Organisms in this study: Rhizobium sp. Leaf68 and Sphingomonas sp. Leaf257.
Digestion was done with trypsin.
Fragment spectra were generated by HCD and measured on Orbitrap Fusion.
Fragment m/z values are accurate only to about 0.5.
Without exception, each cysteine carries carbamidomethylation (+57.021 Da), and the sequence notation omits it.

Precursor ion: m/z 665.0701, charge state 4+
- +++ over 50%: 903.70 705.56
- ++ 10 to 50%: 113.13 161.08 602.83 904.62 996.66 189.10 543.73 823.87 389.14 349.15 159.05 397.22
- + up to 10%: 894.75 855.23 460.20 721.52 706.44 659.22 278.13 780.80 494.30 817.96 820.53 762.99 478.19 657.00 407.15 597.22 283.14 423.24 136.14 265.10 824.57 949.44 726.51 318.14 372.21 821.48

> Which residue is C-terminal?
Arginine, written R.

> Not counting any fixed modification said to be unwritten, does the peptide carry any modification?
No, none to report.

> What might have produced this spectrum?
GMEYNAWPGKNPPEHEVNLAFTR
Probability: 99%

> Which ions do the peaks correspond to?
{"y3": 423.24, "y4": 494.30, "y6": 721.52, "y7": 820.53, "y9++": 543.73, "y11++": 657.00, "y12++": 705.56, "y16++": 903.70, "y16+++": 602.83, "y17++": 996.66, "y19+++": 726.51, "y21+++": 823.87, "b2": 189.10, "b3": 318.14, "y16-H2O++": 894.75, "a2": 161.08, "y15++ or b15++": 855.23, "imm(Y)": 136.14, "imm(W)": 159.05, "y7 isotope": 821.48}